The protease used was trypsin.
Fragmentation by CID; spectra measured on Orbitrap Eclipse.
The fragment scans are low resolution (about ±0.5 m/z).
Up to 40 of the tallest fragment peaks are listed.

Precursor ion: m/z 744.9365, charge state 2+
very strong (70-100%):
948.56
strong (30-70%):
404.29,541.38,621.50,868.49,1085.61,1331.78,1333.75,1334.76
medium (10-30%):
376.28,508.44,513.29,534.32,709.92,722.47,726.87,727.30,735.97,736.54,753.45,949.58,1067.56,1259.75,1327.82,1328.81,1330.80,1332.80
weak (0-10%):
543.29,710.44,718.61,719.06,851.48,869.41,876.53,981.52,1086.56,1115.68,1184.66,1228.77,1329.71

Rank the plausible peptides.
(tmtpro)-VHPDDLGK(tmtpro) [0.99]

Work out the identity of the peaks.
948.56,y6
1085.61,y7
541.38,b2
621.50,y3
868.49,b5
404.29,b1
735.97,parent-18^2
753.45,b4
949.58,y6+i
376.28,a1
513.29,a2
508.44,y2
534.32,y7-18^2
1067.56,y7-18
1086.56,y7+i
851.48,y5
981.52,b6
718.61,y4-18
543.29,y7^2
869.41,b5+i

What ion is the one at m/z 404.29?
The signal at m/z 404.29 is annotated b1: the first residue (V), charge 1+.

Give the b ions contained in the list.
b1, b2, b4, b5 and b6.